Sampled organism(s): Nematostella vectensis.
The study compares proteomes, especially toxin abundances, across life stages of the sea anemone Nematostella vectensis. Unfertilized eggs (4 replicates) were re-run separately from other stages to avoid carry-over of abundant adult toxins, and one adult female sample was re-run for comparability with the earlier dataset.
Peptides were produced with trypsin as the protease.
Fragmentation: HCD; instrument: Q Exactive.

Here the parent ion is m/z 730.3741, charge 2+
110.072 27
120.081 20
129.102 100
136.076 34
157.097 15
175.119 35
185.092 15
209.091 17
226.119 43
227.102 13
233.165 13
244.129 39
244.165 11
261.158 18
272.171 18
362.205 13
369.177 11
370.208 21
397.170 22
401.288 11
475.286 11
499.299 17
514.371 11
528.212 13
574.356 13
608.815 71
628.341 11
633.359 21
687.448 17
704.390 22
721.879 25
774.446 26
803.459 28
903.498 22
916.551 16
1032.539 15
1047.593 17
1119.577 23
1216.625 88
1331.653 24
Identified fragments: 1216.625 = y(10), 608.815 = y(10)++, 226.119 = b(2)-H2O, 244.129 = b(2), 175.119 = y(1), 1331.653 = y(11), 1119.577 = y(9), 903.498 = y(7), 185.092 = internal-PS, 157.097 = internal-PS-CO, 1032.539 = y(8), 227.102 = b(2)-NH3, 514.371 = y(4), 401.288 = y(3)
Best hit: KDPSEEMEILLR - confident, 99%
Backbone bonds with an ion: 8 of 11
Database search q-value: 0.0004
Likely co-fragmented peptide: QADVMIVAGTLTNK (2+), giving 261.158 = y(2), 362.205 = y(3), 475.286 = y(4), 633.359 = y(6), 704.390 = y(7), 803.459 = y(8), 916.551 = y(9), 1047.593 = y(10)